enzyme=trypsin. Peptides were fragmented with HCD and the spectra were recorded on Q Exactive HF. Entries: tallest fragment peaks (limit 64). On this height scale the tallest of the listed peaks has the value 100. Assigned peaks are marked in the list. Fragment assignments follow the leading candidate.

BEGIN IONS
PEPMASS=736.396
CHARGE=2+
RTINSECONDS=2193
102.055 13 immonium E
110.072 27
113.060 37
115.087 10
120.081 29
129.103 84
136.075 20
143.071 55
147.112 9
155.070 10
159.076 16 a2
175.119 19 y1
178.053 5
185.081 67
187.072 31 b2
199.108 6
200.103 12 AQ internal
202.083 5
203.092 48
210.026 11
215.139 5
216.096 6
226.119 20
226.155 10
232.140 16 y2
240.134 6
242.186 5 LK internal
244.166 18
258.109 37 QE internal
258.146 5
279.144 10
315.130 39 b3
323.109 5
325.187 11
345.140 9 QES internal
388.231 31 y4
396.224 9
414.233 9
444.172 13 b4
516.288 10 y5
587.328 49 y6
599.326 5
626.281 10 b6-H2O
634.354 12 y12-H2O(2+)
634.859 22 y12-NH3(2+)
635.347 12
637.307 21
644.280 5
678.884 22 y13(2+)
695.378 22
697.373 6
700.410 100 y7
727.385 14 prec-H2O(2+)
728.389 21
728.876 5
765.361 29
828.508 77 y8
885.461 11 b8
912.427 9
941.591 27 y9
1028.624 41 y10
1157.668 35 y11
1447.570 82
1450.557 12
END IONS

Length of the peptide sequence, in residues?
Residues: 14.

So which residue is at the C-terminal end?
Arginine [R].

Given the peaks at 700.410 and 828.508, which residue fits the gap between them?
Peak-to-peak difference 128.098; matches lysine (K), residue mass 128.095.

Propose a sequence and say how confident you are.
DAQESLKLAQGVGR 99%

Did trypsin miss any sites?
The missed-cleavage count is 1, with no cut after K7.

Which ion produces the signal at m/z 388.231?
The m/z 388.231 peak is y4, meaning the last 4 residues (GVGR), charge 1+.

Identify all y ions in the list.
y1, y2, y4, y5, y6, y7, y8, y9, y10, y11 and y13.

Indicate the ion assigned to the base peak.
Peak at m/z 700.410, assigned y7: the last 7 residues (LAQGVGR), charge 1+.